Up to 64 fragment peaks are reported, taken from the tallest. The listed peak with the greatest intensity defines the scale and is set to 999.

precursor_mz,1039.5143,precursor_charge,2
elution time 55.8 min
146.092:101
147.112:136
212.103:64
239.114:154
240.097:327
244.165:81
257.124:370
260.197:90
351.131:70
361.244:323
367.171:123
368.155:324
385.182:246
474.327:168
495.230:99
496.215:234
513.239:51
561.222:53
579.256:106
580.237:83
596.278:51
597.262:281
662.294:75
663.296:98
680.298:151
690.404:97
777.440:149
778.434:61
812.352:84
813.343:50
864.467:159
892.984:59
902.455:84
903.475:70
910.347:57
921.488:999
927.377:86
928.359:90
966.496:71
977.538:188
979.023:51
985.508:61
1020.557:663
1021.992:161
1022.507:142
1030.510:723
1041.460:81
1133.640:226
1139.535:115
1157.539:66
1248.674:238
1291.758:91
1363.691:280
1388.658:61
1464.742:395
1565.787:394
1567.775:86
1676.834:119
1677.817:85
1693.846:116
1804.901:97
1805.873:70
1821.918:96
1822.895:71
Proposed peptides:
  QQQQTTDDIVGSSSEITLK (secure, 99%)
Mods: none; Error: -1.7 ppm; Bond coverage: 16 of 18; Precursor neutral mass: 2077.014 Da; Residues whose order the peaks leave open: S14-E15
Interpreted peaks: [(147.112, "y1"), (239.114, "b2-18"), (240.097, "b2-17"), (257.124, "b2"), (260.197, "y2"), (361.244, "y3"), (367.171, "b3-18"), (368.155, "b3-17"), (385.182, "b3"), (474.327, "y4"), (495.230, "b4-18"), (496.215, "b4-17"), (513.239, "b4"), (596.278, "b5-18"), (597.262, "b5-17"), (690.404, "y6"), (777.440, "y7"), (812.352, "b7-18"), (813.343, "b7-17"), (864.467, "y8"), (902.455, "y17-18(2+)"), (903.475, "y9-18"), (921.488, "y9"), (927.377, "b8-18"), (928.359, "b8-17"), (1020.557, "y10"), (1030.510, "prec-18(2+)"), (1133.640, "y11"), (1139.535, "b10-18"), (1157.539, "b10"), (1248.674, "y12"), (1363.691, "y13"), (1464.742, "y14"), (1565.787, "y15"), (1676.834, "y16-17"), (1693.846, "y16"), (1821.918, "y17")]

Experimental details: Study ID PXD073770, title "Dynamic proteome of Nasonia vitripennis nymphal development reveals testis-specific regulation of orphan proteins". The biological material was derived from Nasonia vitripennis. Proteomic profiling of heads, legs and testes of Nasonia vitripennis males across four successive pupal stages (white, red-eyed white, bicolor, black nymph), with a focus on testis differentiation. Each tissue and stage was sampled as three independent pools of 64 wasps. The protease here was trypsin. The measurements were made on Q Exactive HF.